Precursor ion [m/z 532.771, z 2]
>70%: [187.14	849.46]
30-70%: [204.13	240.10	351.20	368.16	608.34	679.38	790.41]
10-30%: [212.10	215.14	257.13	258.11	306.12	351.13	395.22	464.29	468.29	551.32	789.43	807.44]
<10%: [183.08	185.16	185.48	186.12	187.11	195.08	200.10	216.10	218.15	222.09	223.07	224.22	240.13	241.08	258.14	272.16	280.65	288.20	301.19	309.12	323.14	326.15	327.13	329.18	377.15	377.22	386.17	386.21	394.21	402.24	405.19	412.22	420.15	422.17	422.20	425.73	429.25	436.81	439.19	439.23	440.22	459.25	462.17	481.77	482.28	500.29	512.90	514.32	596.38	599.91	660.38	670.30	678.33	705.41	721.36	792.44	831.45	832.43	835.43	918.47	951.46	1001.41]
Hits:
- EQQAGSLFGK | 99%
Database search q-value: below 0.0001
Protein's organism: Chlorobaculum tepidum
Measured neutral mass: 1063.527 Da
Residues whose order the peaks leave open: E1-Q2, G9-K10
Marked peaks: 204.13 (y2), 351.20 (y3), 464.29 (y4), 551.32 (y5), 608.34 (y6), 679.38 (y7), 807.44 (y8), 258.11 (b2), 386.17 (b3), 186.12 (y2-H2O), 187.11 (y2-NH3), 789.43 (y8-H2O), 790.41 (y8-NH3), 395.22 (y8-H2O^2+), 918.47 (y9-NH3), 459.25 (y9-H2O^2+), 240.10 (b2-H2O), 241.08 (b2-NH3), 368.16 (b3-H2O), 439.19 (b4-H2O), 200.10 (internal-QA), 216.10 (internal-AGS), 240.13 (internal-GSL-H2O), 257.13 (internal-QQ), 258.14 (internal-GSL), 329.18 (internal-AGSL)

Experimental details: The sample analysed here came from Chlorobaculum tepidum TLS. Sample details: material: whole cell lysate; time: 40 hours post incubation. Digestion: trypsin. The spectra were recorded with HCD fragmentation.